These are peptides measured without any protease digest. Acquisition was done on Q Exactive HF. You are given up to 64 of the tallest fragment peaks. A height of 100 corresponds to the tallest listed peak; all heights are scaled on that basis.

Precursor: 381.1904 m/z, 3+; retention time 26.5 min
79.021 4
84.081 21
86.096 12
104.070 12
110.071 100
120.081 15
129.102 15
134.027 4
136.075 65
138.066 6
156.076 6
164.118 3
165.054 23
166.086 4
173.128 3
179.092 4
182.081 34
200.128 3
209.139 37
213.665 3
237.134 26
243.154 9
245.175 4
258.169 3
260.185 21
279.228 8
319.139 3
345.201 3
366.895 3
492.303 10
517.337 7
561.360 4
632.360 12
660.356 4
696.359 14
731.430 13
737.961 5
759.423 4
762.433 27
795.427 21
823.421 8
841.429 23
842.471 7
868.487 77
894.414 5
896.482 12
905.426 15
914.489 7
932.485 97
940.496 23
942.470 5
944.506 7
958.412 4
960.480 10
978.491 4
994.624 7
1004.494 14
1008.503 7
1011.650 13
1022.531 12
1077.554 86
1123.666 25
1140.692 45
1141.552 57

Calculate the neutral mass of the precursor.
Result 1140.549 Da; calc: (m/z − 1.00728) × 3.

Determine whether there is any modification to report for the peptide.
Yes, namely oxidation on M6.

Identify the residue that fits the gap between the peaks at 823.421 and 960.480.
Subtraction gives 137.059, which matches the residue mass of histidine (H) (137.059).

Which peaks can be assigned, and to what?
110.071: H immonium, 136.075: Y immonium, 182.081: y1+, 209.139: a2+, 237.134: b2+, 319.139: y2+, 492.303: b4+, 759.423: b7-CH4SO+, 795.427: a7+, 823.421: b7+, 841.429: y7-CH4SO+, 896.482: b8-CH4SO+, 905.426: y7+, 932.485: a8+, 940.496: y8-CH4SO+, 942.470: b8-H2O+, 960.480: b8+, 1004.494: y8+, 1141.552: prec+

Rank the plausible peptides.
HVVRPM[Oxidation]SHY
Confidence: very high
Other candidates: none found

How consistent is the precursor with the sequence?
The calculated m/z equals 381.1906; accordingly, the error equals -0.4 ppm.

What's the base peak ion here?
The peak at m/z 110.071 is the ion H immonium, which here means the immonium ion of histidine.

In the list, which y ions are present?
y1, y2, y7 and y8.

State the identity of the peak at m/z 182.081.
The peak at m/z 182.081 is the ion y1+, which here means the last residue (Y), charge 1+.